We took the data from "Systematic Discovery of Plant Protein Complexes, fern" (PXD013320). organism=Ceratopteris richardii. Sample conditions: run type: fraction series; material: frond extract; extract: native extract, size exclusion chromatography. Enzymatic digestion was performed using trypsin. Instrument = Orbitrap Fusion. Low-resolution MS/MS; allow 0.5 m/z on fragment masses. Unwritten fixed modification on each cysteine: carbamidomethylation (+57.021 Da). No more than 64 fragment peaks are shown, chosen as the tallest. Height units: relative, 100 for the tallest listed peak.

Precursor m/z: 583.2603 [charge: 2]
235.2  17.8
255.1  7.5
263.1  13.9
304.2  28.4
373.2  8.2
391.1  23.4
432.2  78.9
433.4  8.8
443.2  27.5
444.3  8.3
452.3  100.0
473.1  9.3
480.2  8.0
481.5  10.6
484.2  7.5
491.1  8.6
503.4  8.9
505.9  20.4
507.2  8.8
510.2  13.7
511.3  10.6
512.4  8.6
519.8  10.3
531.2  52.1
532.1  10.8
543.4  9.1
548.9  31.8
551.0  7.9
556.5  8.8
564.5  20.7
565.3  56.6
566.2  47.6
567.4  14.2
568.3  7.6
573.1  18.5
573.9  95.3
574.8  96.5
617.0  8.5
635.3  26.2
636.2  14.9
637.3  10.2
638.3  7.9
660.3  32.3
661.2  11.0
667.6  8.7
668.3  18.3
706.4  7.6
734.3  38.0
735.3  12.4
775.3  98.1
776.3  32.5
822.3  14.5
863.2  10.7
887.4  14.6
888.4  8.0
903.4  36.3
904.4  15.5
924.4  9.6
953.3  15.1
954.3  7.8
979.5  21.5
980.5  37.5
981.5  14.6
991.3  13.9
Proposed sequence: DFQDEVQER 0.99
Modifications: none | Precursor error: +1.1 ppm | Share of listed intensity explained: 52% | Backbone bonds with an ion: 7 of 8 | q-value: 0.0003 | Protein match: Uncharacterized protein (KP509_14G026600, A0A8T2TAD3) | Position in protein: 128-136 | Protein's organism: Ceratopteris richardii | Precursor neutral mass: 1164.506 Da | Order not fixed by the main ion series: D1-F2
Ion assignments: 235.2 a2, 263.1 b2, 304.2 y2, 373.2 b3-H2O, 391.1 b3, 432.2 y3, 433.4 y3 iso1, 452.3 y7++, 531.2 y4, 532.1 y4 iso1, 573.9 p-H2O++, 635.3 b5, 660.3 y5, 661.2 y5 iso1, 706.4 a6, 734.3 b6, 735.3 b6 iso1, 775.3 y6, 776.3 y6 iso1, 903.4 y7, 904.4 y7 iso1, 991.3 b8